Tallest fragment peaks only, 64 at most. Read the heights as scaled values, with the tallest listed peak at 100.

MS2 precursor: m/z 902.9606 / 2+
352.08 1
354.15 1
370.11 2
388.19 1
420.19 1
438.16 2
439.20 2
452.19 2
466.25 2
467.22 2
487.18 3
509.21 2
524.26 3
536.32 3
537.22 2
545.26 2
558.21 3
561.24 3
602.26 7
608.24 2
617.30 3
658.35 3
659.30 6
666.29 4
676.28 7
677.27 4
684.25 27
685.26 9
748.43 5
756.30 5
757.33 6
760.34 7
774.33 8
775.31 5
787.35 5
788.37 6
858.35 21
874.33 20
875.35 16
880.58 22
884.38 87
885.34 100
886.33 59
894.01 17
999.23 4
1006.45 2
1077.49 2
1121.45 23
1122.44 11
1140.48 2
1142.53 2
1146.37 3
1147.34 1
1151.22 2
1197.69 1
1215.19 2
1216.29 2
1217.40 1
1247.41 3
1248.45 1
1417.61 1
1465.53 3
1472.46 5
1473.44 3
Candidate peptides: {"AR(+6.02)VPQTFTVDC(+57.02)SQAGR(+6.02)": "high, 99%"}
Molecular formula: C62[13C]12H121N25O25S
Monoisotopic mass: 1803.9089 Da
Bond coverage: 7 of 15
Organism: Homo sapiens
Observed mass: 1803.907 Da
Residues the ladder does not order: A1-V3, P4-Q5, T8-V9, S12-R16
Peaks accounted for: y5 at 524.26, b5 at 558.21, b6 at 659.30, y6-18 at 666.29, y6 at 684.25, y6 iso1 at 685.26, b7-18 at 788.37, y15-18^2 at 858.35, parent-18^2 at 894.01, y9 at 999.23, b9 at 1006.45, b10 at 1121.45, b10 iso1 at 1122.44, y10 at 1146.37, y10 iso1 at 1147.34, y11 at 1247.41, y11 iso1 at 1248.45, y13 at 1472.46, y13 iso1 at 1473.44

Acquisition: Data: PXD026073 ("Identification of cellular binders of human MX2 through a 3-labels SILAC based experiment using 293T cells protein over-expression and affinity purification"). Taxon: Homo sapiens. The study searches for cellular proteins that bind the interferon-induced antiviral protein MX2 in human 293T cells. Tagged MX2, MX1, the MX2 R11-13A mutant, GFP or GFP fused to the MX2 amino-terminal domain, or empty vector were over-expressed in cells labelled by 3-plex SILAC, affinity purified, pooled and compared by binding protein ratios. The sample: strain: 293T; material: cell lysate; extract: streptavidin affinity purification. The proteins had been digested by trypsin. MS/MS acquired on LTQ Orbitrap Velos. Fragment m/z values are accurate only to about 0.5.